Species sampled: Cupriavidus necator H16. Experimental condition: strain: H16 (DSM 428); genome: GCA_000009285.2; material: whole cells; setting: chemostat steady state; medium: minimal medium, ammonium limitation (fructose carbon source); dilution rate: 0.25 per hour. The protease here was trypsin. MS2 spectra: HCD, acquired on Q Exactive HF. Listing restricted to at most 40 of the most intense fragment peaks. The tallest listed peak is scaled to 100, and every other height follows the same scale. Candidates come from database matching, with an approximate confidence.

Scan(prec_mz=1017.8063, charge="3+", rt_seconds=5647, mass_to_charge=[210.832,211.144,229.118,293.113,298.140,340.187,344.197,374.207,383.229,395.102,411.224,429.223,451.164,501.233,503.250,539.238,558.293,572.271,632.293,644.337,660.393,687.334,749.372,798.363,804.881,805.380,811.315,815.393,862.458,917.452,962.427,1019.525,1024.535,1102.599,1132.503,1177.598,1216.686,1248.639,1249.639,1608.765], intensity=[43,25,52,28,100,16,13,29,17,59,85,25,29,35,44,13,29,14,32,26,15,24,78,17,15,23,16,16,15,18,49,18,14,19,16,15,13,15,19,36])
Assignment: [Delta:H(2)C(2)]-AAEIFEQM[Oxidation]STSEDFAEFLTLPLYEEV
Assignment confidence: tentative
Measured neutral mass: 3050.397 Da
Matched peaks:
  298.14 b3
  411.22 b4
  749.37 y6
  229.12 y2-H2O
  962.43 b8
  503.25 int. PLYE
  632.29 int. PLYEE
  374.21 int. PLY
  558.29 b5
  293.11 int. YE
  211.14 int. LP
  687.33 b6
  798.36 b7-NH3
  383.23 a4
  815.39 b7
  1132.50 b10-H2O
  862.46 y7
  539.24 y4